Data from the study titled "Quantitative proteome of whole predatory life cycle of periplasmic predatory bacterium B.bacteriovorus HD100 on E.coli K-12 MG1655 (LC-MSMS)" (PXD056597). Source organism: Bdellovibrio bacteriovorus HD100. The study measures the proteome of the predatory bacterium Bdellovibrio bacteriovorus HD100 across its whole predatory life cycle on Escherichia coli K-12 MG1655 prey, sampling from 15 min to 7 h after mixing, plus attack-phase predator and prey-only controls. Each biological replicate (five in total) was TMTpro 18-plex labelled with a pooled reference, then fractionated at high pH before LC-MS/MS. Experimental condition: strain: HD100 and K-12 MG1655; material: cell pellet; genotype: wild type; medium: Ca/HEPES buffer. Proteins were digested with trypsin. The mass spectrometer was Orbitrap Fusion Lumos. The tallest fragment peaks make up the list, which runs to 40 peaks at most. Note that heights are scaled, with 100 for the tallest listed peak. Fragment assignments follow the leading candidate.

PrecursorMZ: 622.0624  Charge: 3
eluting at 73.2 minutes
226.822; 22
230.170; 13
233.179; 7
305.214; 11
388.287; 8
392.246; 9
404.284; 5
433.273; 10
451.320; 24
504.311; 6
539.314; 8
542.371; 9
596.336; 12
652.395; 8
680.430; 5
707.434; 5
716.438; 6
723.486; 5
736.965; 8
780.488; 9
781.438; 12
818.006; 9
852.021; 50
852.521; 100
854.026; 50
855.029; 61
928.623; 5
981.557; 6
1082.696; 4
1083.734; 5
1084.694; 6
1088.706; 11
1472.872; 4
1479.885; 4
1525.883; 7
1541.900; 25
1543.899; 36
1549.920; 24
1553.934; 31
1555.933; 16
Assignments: 305.214 [intact tag], 392.246 [b1+], 451.320 [y1+], 539.314 [b2+], 542.371 [y4++], 652.395 [b3+], 707.434 [b7++], 736.965 [y7++], 781.438 [b4+], 981.557 [b6+], 1083.734 [y4+]
Match: (+304.21)-SFLESLK(+304.21)K(+304.21), 0.90
Formula: C68[13C]21H149N13[15N]6O22
Calculated monoisotopic mass: 1863.1651 Da
Precursor mass error: +0.1 ppm
Intensity explained: 16%
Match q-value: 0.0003
Protein match: Putative phosphoenolpyruvate carboxylase (Bd1052, Q6MP17)